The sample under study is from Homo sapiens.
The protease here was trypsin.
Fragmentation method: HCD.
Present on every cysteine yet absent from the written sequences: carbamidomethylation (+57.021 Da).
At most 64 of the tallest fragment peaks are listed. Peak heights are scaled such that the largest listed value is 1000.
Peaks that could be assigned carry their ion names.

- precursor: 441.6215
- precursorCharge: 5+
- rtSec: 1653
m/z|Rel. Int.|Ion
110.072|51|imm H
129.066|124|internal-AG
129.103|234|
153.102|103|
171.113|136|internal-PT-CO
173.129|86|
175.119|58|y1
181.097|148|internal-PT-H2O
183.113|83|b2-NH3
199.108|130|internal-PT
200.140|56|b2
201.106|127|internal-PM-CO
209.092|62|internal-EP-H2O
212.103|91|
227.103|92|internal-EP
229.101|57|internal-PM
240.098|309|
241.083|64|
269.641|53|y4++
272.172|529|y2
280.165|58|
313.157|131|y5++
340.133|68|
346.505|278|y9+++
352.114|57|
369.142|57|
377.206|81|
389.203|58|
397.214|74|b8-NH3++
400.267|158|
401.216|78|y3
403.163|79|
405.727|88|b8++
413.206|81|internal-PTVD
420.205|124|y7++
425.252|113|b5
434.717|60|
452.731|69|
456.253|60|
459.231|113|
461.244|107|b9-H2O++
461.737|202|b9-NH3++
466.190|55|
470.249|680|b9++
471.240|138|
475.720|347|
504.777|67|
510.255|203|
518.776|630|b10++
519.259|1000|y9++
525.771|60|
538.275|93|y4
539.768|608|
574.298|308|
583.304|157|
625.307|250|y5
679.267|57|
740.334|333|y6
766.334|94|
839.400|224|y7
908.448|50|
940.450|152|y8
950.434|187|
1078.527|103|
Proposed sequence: KAGPAKEQEPMPTVDSHEPR
Estimated confidence: 0.99
Mods: none; Molecular formula: C93H150N28O32S; Precursor mass error: +0.9 ppm; Bond coverage: 14 of 19; Order not fixed by the main ion series: K1-A2, G3-A5, K6-Q8